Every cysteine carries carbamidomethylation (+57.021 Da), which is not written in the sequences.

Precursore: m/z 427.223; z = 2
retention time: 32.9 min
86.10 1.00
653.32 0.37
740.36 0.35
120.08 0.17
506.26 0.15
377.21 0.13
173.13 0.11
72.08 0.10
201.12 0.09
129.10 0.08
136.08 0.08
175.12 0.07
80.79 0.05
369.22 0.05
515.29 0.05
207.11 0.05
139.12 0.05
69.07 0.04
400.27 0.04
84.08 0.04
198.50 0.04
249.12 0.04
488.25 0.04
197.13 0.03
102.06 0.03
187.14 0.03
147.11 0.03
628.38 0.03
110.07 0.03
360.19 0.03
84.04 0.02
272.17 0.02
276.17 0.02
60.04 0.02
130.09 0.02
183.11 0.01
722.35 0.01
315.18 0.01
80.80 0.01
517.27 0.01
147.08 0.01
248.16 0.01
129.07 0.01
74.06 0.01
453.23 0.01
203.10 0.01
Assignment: ISFETTR
Probability correct: 0.99
Close rivals: -
Molecular formula: C37H60N10O13 | Neutral mass: 852.431 Da | Order not shown by the fragments: none
Peak annotations:
60.04 → immonium S
74.06 → immonium T
84.04 → immonium E-H2O
86.10 → immonium L/I
102.06 → immonium E
120.08 → immonium F
173.13 → a2
175.12 → y1
183.11 → b2-H2O
201.12 → b2
203.10 → int TT
276.17 → y2
360.19 → y3-NH3
377.21 → y3
488.25 → y4-H2O
506.26 → y4
653.32 → y5
722.35 → y6-H2O
740.36 → y6

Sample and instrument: Sample species: Schistosoma mansoni. Sample conditions: material: esophageal fragment of adult worm; time: adult, 45 days after mouse infection. The proteins were cleaved with trypsin. Spectrometer: Q Exactive HF.